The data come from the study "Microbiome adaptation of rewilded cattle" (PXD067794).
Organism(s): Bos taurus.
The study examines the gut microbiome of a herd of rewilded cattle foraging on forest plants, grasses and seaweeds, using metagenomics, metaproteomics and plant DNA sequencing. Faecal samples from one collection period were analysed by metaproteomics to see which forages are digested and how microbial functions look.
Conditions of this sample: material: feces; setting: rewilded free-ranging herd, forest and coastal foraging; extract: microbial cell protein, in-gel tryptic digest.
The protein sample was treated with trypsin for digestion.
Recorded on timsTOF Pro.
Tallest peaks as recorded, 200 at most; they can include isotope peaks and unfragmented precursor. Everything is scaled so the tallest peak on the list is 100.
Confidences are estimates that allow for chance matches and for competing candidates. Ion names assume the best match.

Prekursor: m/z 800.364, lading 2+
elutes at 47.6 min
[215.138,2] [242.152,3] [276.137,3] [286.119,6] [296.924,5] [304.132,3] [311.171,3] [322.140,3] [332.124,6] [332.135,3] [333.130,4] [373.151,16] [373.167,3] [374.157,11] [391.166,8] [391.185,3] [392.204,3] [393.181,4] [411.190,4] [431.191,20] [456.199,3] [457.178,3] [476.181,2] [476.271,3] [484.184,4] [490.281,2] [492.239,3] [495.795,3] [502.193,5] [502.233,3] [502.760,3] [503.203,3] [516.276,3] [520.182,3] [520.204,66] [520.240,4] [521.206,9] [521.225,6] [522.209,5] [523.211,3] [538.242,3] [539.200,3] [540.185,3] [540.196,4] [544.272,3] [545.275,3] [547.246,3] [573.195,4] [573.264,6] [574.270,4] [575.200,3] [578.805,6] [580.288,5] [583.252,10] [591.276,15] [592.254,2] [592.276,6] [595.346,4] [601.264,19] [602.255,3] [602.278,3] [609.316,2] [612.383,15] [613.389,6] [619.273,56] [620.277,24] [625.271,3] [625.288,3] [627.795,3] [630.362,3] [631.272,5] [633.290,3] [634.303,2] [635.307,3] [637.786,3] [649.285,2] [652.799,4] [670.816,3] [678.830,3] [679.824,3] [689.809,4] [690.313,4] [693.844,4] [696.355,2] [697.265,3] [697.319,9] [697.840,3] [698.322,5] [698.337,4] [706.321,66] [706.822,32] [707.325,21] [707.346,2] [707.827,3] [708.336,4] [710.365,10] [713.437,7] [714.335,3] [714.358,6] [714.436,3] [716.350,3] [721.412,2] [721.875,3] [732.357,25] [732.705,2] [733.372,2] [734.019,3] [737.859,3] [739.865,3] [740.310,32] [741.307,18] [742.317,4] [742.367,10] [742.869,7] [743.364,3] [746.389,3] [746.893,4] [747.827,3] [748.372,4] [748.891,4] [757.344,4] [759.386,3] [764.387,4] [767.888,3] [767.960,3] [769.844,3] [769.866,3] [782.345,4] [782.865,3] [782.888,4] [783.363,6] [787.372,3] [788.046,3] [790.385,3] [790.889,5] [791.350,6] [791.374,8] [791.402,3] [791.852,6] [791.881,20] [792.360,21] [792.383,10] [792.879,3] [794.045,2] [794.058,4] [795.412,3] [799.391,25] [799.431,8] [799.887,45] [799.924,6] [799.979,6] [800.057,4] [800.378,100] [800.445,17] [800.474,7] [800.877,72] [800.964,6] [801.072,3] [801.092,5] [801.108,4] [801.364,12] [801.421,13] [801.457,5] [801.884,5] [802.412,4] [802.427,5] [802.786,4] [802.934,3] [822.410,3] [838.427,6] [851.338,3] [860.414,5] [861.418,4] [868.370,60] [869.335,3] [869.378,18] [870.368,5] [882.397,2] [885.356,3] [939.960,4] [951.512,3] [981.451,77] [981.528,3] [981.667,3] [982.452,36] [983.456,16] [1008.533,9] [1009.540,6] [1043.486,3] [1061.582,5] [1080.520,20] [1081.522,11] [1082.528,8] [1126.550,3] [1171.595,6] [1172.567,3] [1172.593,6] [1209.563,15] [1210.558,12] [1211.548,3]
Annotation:
242.152: int. IQ
286.119: int. TW[Oxidation]-H2O
304.132: int. TW[Oxidation]
332.124: int. W[Oxidation]E
373.151: b3-H2O
431.191: int. W[Oxidation]EV
502.193: b4-H2O
520.204: b4
520.240: y4-H2O
521.206: b4 13C
521.225: y4-NH3
522.209: b4 13C2
523.211: b4 13C3
591.276: a5
592.276: a5 13C
601.264: b5-H2O
619.273: b5
620.277: b5 13C
625.288: y5
697.319: y11-H2O^2
706.321: y11^2
706.822: y11^2 13C
707.325: y11^2 13C2
707.827: y11^2 13C3
732.357: b6
740.310: y6
741.307: y6 13C
742.317: y6 13C2
791.350: precursor-H2O^2
791.852: precursor-H2O^2 13C
851.338: y7-NH3
860.414: b7
861.418: b7 13C
868.370: y7
869.378: y7 13C
981.451: y8
982.452: y8 13C
983.456: y8 13C2
1080.520: y9
1081.522: y9 13C
1082.528: y9 13C2
1209.563: y10
1210.558: y10 13C
Leading candidate: STW[Oxidation]EVIQDSEDFK
Assignment confidence: likely